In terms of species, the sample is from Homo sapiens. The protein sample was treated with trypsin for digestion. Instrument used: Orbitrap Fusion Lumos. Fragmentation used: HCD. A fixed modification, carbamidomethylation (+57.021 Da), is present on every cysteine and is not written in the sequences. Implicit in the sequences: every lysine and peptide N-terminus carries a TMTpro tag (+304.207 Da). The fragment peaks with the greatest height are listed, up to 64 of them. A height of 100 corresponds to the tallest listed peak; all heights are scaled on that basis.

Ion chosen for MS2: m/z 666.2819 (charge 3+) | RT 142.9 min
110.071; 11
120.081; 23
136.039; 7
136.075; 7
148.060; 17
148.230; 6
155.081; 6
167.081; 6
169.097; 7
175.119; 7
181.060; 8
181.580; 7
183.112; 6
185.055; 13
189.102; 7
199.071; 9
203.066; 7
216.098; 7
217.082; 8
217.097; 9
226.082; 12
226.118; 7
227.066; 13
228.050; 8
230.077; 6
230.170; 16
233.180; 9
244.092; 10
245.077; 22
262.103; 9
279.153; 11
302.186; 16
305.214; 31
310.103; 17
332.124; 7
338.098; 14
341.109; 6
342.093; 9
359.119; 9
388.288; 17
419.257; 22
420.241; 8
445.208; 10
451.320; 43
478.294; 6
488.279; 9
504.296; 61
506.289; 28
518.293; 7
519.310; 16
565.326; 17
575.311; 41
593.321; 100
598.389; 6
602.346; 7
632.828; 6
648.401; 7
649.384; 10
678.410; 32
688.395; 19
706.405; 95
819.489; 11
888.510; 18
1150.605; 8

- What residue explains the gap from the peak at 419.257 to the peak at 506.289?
  The step is 87.032; serine (S) has residue mass 87.032 and matches it.

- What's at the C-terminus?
  E = glutamate.

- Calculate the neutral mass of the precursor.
  1995.824 Da; that is (m/z − 1.00728) times 3.

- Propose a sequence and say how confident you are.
  * NSSLLS[Phospho]FDNEDENE - 0.99

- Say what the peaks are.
  b3: 593.321
b4: 706.405
b3-H2O: 575.311
a4: 678.410
cleaved tag: 305.214
b2: 506.289
immonium F: 120.081
b1: 419.257
y2-NH3: 245.077
b4-H2O: 688.395
b6-H3PO4: 888.510
y1: 148.060
a3: 565.326
b5: 819.489
y2-H2O: 244.092
b2-H2O: 488.279
y2: 262.103
int(DNE): 359.119
b8-H3PO4: 1150.605
int(DN): 230.077
int(DNE-H2O): 341.109
a2: 478.294

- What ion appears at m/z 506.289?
  You are looking at b2 at m/z 506.289, which corresponds to the first 2 residues (NS), charge 1+.

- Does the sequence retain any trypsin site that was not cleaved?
  No site was missed.